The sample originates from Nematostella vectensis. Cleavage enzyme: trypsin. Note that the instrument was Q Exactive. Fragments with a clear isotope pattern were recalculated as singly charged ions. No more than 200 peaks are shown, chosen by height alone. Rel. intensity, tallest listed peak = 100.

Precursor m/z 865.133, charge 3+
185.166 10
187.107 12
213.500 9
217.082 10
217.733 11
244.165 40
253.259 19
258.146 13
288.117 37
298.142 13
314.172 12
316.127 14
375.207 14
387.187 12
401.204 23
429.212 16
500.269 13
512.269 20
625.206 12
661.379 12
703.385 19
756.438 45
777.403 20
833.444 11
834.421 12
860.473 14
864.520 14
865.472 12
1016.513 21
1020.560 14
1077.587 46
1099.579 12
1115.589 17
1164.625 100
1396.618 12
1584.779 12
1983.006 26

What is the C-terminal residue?
Lysine, K.

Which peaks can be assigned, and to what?
b2 (187.107) | SE internal (217.082) | y2 (244.165) | SEA internal (288.117) | b3-H2O (298.142) | EAL internal (314.172) | WE internal (316.127) | y3 (375.207) | b4 (387.187) | SEAL internal (401.204) | IWE internal (429.212) | b5 (500.269) | y4 (512.269) | y13(2+) (703.385) | y15(2+) (833.444) | y9 (1020.560) | y10 (1077.587) | y11 (1164.625)

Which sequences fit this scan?
VSEALIWELFLQSGPVVNVHMPK 0.99

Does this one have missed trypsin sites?
No site was missed.